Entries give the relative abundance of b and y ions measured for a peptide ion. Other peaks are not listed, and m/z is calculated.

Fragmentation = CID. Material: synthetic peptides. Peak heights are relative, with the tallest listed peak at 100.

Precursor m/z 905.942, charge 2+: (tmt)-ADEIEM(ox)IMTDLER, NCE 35
416.23, 100 (b2+)
417.25, 100 (y3+)
545.28, 67 (b3+)
787.40, 67 (b5+)
877.44, 67 (y7+)
1024.48, 33 (y8+)
1394.64, 67 (b10+)
1395.65, 67 (y11+)

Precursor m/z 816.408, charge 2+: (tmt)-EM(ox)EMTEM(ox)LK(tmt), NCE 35
376.28, 100 (y1+)
996.42, 100 (b6+)
997.53, 100 (y6+)

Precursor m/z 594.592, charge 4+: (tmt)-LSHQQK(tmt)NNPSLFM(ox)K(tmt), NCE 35
262.16, 3 (y2++)
335.69, 26 (y3++)
348.21, 6 (b4++)
376.28, 31 (y1+)
392.24, 6 (y4++)
394.24, 5 (b6+++)
412.23, 6 (b5++)
430.29, 2 (b2+)
432.26, 10 (b7+++)
470.27, 71 (b8+++)
484.28, 27 (y6++)
502.62, 27 (b9+++)
523.31, 45 (y2+)
531.64, 27 (b10+++)
541.30, 2 (y7++)
560.99, 5 (y10+++)
567.35, 16 (b3+)
569.33, 100 (b11+++)
603.67, 10 (y11+++)
618.35, 35 (b12+++)
647.89, 6 (b7++)
649.36, 2 (y12+++)
667.36, 42 (b13+++)
670.38, 65 (y3+)
695.40, 3 (b4+)
704.91, 56 (b8++)
776.95, 5 (y9++)
783.46, 18 (y4+)
796.95, 19 (b10++)
840.98, 5 (y10++)
853.49, 40 (b11++)
870.50, 5 (y5+)
927.03, 8 (b12++)
967.55, 8 (y6+)

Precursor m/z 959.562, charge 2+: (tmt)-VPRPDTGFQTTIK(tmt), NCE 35
329.24, 11 (b1+)
376.28, 36 (y1+)
476.77, 1 (b7++)
489.36, 8 (y2+)
582.39, 8 (b3+)
590.41, 12 (y3+)
620.34, 3 (y9++)
679.45, 2 (b4+)
691.46, 8 (y4+)
715.39, 14 (b11++)
746.92, 4 (y11++)
771.93, 7 (b12++)
794.47, 100 (b5+)
795.45, 66 (y12++)
819.51, 10 (y5+)
895.52, 51 (b6+)
952.54, 7 (b7+)
1023.60, 6 (y7+)
1099.61, 2 (b8+)
1124.65, 72 (y8+)
1227.67, 3 (b9+)
1328.72, 1 (b10+)
1336.73, 12 (y10+)
1429.76, 4 (b11+)
1542.85, 14 (b12+)
1589.88, 8 (y12+)

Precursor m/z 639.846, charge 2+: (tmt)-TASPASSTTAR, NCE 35
246.16, 4 (y2+)
331.22, 36 (b1+)
347.20, 4 (y3+)
402.26, 34 (b2+)
439.22, 4 (y9++)
448.25, 11 (y4+)
474.74, 4 (y10++)
489.29, 62 (b3+)
535.28, 9 (y5+)
586.34, 15 (b4+)
622.32, 77 (y6+)
657.38, 26 (b5+)
693.35, 8 (y7+)
744.41, 25 (b6+)
790.41, 100 (y8+)
831.44, 17 (b7+)
877.44, 60 (y9+)
932.49, 15 (b8+)
948.47, 70 (y10+)
1033.54, 19 (b9+)
1104.57, 34 (b10+)

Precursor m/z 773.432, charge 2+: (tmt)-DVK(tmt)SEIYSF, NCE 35
253.12, 1 (y2+)
345.20, 9 (b1+)
416.18, 2 (y3+)
444.27, 7 (b2+)
509.30, 89 (b5++)
551.80, 17 (y7++)
565.84, 76 (b6++)
647.38, 100 (b7++)
658.31, 1 (y5+)
690.89, 45 (b8++)
745.34, 3 (y6+)
801.52, 3 (b3+)
888.56, 1 (b4+)
1017.60, 6 (b5+)
1102.60, 6 (y7+)
1130.68, 7 (b6+)
1201.67, 10 (y8+)
1293.75, 2 (b7+)

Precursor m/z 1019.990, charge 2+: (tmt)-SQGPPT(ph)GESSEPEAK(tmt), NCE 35
317.20, 5 (b1+)
376.28, 22 (y1+)
445.26, 23 (b2+)
447.31, 24 (y2+)
502.28, 26 (b3+)
553.28, 1 (y8++)
576.36, 4 (y3+)
581.79, 1 (y9++)
599.34, 3 (b4+)
673.41, 99 (y4+)
696.39, 3 (b5+)
720.83, 5 (y11++)
769.35, 4 (y12++)
797.86, 9 (y13++)
802.45, 9 (y5+)
861.89, 8 (y14++)
877.40, 8 (b6+)
889.48, 19 (y6+)
934.42, 8 (b7+)
976.51, 84 (y7+)
1063.47, 18 (b8+)
1105.56, 5 (y8+)
1162.58, 100 (y9+)
1237.53, 2 (b10+)
1343.59, 3 (y10+)
1366.57, 22 (b11+)
1440.65, 13 (y11+)
1537.70, 10 (y12+)
1592.67, 5 (b13+)
1594.72, 9 (y13+)
1663.70, 4 (b14+)